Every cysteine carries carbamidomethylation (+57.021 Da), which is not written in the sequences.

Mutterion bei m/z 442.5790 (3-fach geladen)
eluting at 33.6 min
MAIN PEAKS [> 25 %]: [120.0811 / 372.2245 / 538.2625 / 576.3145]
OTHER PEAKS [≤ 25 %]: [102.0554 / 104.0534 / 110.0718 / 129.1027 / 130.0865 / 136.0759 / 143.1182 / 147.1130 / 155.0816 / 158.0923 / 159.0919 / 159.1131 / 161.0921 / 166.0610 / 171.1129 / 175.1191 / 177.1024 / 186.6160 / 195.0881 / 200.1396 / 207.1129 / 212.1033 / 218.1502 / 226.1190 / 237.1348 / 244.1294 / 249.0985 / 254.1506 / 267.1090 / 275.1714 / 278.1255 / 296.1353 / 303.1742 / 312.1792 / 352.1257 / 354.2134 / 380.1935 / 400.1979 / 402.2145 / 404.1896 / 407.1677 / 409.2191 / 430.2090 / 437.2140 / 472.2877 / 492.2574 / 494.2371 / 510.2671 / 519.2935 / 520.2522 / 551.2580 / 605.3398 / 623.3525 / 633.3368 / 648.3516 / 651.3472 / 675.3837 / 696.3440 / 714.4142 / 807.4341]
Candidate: IEHGTIVGFPGAK
Confidence in the match: secure
Alternative assignments: none close
PTMs: none
Calculated mass: 1324.7139 Da
Error: +0.9 ppm
Intensity explained: 76%
Bond coverage: 10 of 12
Order taken from the database: I1-H3
Fragment annotation:
102.0554 immonium E
110.0718 immonium H
120.0811 immonium F
129.1027 y1-H2O+
130.0865 y1-NH3+
147.1130 y1+
155.0816 internal-PG
186.6160 y4++
195.0881 internal-HG
200.1396 y2-H2O+
218.1502 y2+
226.1190 internal-PGA
249.0985 internal-EH-H2O
267.1090 internal-EH
275.1714 y3+
278.1255 internal-HGT-H2O
296.1353 internal-HGT
354.2134 y4-H2O+
372.2245 y4+
380.1935 b3+
409.2191 a4+
437.2140 b4+
510.2671 a5+
519.2935 y5+
520.2522 b5-H2O+
538.2625 b5+
576.3145 y6+
623.3525 a6+
633.3368 b6-H2O+
651.3472 b6+
675.3837 y7+
807.4341 b8+

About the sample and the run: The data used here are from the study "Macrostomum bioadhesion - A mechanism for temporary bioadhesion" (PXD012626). The sample was taken from Macrostomum lignano. Experimental condition: strain: DV1; material: tail tissue; extract: deglycosylated. Protease used: trypsin. Instrument: Q Exactive, HCD.